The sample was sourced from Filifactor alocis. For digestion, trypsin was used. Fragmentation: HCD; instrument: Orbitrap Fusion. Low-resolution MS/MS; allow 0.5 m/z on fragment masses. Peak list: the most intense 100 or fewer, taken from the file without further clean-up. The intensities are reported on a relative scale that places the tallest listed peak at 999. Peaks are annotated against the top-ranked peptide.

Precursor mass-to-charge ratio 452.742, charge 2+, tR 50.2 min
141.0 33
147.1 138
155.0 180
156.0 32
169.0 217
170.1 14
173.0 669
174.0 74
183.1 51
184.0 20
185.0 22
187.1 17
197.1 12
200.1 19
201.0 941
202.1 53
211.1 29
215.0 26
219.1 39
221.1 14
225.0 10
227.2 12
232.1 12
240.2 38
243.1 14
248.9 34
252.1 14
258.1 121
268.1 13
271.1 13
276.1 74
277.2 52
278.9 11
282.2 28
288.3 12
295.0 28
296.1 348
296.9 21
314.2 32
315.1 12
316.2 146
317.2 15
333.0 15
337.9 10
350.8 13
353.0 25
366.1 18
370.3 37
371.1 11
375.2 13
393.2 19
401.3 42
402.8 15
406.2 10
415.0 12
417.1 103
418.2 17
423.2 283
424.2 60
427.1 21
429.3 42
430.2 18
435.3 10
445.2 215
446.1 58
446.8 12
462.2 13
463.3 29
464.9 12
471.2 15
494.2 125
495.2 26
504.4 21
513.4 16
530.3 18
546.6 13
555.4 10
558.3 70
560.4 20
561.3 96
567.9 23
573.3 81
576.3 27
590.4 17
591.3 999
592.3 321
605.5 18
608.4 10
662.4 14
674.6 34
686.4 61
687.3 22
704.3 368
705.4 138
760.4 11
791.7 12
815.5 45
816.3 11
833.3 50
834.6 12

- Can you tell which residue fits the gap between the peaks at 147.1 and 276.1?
  gap=129.0; residue=glutamate (E); residue mass=129.0

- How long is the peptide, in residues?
  8 residues.

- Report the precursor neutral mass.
  Mass (neutral) 903.469 Da, computed as (m/z − 1.00728) × 2.

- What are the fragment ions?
  147.1 y1; 276.1 y2; 423.2 y3; 494.2 y4; 591.3 y5; 704.3 y6; 833.3 y7; 417.1 y7++; 201.0 b2; 314.2 b3; 258.1 y2-H2O; 573.3 y5-H2O; 686.4 y6-H2O; 815.5 y7-H2O; 183.1 b2-H2O; 173.0 a2; 296.1 b3-H2O or y5++; 424.2 y3 13C; 495.2 y4 13C; 592.3 y5 13C; 705.4 y6 13C; 816.3 y7-H2O 13C

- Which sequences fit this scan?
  {"AELPAFEK": "99%"}

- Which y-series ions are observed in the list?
  y1, y2, y3, y4, y5, y6 and y7.

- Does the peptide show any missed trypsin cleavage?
  No site was missed.